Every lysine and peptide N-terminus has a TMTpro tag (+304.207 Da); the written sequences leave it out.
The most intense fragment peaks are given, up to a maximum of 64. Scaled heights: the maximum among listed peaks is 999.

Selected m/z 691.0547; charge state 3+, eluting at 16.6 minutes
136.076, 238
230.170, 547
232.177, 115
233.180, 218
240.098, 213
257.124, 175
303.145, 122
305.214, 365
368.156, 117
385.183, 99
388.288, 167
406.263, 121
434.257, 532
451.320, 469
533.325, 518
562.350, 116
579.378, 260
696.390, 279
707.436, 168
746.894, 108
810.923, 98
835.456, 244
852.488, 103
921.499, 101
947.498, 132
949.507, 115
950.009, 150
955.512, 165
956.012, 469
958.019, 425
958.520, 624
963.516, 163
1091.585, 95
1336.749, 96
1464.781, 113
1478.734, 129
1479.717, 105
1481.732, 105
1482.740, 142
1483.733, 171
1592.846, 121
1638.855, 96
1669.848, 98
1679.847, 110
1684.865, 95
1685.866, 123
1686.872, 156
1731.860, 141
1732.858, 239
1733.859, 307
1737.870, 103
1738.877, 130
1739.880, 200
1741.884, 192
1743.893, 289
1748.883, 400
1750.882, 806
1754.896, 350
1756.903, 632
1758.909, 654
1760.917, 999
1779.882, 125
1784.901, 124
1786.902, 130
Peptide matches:
1. EVYRQQQQQQK	almost certain
Mods: only the fixed ones
Formula: C77[13C]14H149N23[15N]4O27
Monoisotopic mass: 2070.1467 Da
Mass error: -2.2 ppm
Intensity explained: 26%
Protein: Heterogeneous nuclear ribonucleoprotein D-like (HNRNPDL, O14979)
Location: 312-322
Residues whose order the peaks leave open: none
Interpreted peaks:
m/z 434.257: b1
m/z 533.325: b2
m/z 451.320: y1
m/z 305.214: cleaved tag
m/z 696.390: b3
m/z 579.378: y2
m/z 835.456: b4-NH3
m/z 136.076: Imm-Y
m/z 707.436: y3
m/z 963.516: b5-NH3
m/z 406.263: a1
m/z 562.350: y2-NH3
m/z 746.894: b9++
m/z 852.488: b4
m/z 385.183: internal QQQ
m/z 810.923: b10++
m/z 1091.585: b6-NH3

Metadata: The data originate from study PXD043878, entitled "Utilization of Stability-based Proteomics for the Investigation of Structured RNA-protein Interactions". Organism(s): Homo sapiens. Conditions of this sample: strain: LNCaP; material: nuclear lysate. Protein cleavage by trypsin. Mass spectrometer: Orbitrap Exploris 480. Fragmentation method: HCD.